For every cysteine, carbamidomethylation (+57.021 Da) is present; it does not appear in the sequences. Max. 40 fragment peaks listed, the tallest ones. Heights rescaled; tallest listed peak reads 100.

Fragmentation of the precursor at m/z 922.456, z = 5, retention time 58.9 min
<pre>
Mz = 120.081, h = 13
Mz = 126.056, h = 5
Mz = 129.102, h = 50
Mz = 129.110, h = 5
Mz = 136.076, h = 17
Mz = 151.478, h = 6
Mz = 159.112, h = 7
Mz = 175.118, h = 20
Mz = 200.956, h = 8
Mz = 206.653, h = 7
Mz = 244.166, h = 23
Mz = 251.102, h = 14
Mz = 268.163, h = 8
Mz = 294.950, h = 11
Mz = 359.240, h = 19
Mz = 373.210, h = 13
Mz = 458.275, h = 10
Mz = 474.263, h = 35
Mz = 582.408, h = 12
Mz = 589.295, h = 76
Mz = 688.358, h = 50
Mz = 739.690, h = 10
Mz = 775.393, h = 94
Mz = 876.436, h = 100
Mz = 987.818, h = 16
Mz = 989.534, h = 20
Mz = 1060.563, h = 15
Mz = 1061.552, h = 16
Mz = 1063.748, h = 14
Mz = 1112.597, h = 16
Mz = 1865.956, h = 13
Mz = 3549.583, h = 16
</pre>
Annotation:
  175.118 y(1) +R
  359.240 y(3) +AI
  474.263 y(4) +D
  589.295 y(5) +D
  688.358 y(6) +V
  775.393 y(7) +S
  876.436 y(8) +T
  989.534 y(9) +I
  1060.563 y(10) +A
  129.102 b(2)²⁺ +KK
  251.102 int(YS)
  373.210 int(AITS)
  120.081 immonium F
  136.076 immonium Y
Candidates:
1. KKYSNSN[+0.9840]VIMHETSQYHVQHLATFIMDKSEAITSVDDAIR, probability 0.30
2. KKYSN[+0.9840]SNVIMHETSQYHVQHLATFIMDKSEAITSVDDAIR, probability 0.25
3. KKYSNSNVIMHETSQ[+0.9840]YHVQHLATFIMDKSEAITSVDDAIR, probability 0.15
4. KKYSNSNVIMHETSQYHVQ[+0.9840]HLATFIMDKSEAITSVDDAIR, probability 0.15
The site of the modification is ambiguous.
From protein: Epidermal growth factor receptor kinase substrate 8-like protein 2 (EPS8L2, Q9H6S3); Residues: 37-76

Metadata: Material from Homo sapiens was analysed. Digestion was done with trypsin. Fragmentation mode: HCD.